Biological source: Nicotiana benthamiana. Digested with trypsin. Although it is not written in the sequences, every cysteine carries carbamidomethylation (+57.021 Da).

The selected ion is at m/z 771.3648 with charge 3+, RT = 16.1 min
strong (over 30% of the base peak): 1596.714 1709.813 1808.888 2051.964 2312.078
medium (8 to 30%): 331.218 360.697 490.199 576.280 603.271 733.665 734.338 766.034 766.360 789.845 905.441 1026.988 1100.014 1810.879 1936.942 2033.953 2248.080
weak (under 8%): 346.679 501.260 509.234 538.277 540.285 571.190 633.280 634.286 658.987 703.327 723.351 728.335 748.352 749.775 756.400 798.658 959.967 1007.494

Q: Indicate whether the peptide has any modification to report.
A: Yes, report oxidation on M2.

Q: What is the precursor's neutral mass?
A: In daltons, 2311.073, from (m/z − 1.00728) × 3.

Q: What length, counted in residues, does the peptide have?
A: Residues: 19.

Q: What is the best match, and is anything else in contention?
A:
* LM[Oxidation]DQVITVEYANKDDDDRR 99%

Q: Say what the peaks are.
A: 2312.078 precursor; 2051.964 y(17); 1709.813 y(14); 1596.714 y(13); 1808.888 y(15); 2033.953 y(17)-H2O; 1936.942 y(16); 490.199 internal-M[Oxidation]DQV; 331.218 y(2); 1100.014 y(18)++; 603.271 b(5); 748.352 y(12)++; 634.286 y(10)++; 959.967 y(16)-H2O++